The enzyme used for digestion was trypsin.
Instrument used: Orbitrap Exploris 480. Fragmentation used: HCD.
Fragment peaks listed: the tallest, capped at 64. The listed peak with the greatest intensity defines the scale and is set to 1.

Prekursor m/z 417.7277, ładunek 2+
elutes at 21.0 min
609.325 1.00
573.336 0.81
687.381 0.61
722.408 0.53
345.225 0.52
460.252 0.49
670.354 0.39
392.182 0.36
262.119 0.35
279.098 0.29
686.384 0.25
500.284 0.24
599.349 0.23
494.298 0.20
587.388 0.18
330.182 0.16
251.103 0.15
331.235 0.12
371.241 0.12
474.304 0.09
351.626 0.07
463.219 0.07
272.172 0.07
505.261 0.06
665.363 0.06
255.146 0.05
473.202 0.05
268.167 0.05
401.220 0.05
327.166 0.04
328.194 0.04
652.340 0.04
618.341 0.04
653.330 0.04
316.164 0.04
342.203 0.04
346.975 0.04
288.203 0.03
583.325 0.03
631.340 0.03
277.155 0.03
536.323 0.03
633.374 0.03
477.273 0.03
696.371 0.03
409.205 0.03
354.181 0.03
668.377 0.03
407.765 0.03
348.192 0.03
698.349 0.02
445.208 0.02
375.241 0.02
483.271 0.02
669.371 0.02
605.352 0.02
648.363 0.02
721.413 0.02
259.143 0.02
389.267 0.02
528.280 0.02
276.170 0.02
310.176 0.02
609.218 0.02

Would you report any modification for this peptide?
None.

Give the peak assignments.
262.119 = b2+ | 328.194 = y3-NH3+ | 345.225 = y3+ | 460.252 = y4+ | 473.202 = b4-NH3+ | 573.336 = y5+ | 669.371 = y6-H2O+ | 670.354 = y6-NH3+ | 687.381 = y6+

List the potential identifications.
FNLDVAR
Assignment confidence: 0.90
Likely interfering peptide: LIDYLAK/2 at m/z 418.25, with 331.235 = y3+ | 342.203 = b3+ | 494.298 = y4+ | 609.325 = y5+ | 722.408 = y6+